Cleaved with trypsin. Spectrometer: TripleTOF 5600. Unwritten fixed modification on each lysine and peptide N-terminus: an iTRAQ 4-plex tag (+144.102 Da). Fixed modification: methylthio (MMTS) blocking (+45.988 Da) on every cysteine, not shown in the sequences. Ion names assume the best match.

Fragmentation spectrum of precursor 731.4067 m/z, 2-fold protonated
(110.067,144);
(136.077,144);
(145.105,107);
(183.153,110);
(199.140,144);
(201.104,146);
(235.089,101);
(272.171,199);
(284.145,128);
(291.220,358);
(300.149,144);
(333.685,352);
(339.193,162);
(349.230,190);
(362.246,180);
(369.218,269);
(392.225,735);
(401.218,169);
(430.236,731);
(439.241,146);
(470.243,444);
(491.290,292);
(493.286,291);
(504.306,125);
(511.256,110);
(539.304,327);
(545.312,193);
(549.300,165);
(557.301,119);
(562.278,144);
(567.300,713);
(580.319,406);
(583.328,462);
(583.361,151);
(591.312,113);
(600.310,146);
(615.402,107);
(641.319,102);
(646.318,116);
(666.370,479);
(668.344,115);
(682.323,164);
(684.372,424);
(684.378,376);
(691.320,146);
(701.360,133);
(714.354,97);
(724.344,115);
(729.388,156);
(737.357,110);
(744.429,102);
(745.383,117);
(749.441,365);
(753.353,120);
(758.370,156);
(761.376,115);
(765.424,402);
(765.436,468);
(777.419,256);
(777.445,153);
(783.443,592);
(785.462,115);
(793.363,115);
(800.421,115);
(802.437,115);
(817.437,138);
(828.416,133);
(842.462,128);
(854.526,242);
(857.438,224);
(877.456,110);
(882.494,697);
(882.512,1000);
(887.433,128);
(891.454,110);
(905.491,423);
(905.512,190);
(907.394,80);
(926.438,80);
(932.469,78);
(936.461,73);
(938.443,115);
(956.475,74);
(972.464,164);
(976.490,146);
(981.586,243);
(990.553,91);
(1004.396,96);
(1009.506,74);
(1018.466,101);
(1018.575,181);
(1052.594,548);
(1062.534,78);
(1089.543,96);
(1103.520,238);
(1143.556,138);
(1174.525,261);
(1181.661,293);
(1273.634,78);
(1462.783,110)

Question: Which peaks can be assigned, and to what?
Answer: imm Y = 136.077, b6++ = 392.225, b3+ = 470.243, b8++ = 491.290, y5-H2O+ = 562.278, b4+ = 583.328, b5-H2O+ = 666.370, b5+ = 684.378, b6-H2O+ = 765.436, b6+ = 783.443, b7+ = 882.512, b8+ = 981.586, b10+ = 1181.661

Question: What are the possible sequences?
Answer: TSHITVVVAEVY
Conf.: 90%

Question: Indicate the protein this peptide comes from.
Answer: Large ribosomal subunit protein uL22 (rplV, B5ELY4), residues 100 to 111.

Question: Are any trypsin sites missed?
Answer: Zero missed sites.

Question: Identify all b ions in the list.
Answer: b3, b4, b5, b6, b7, b8 and b10.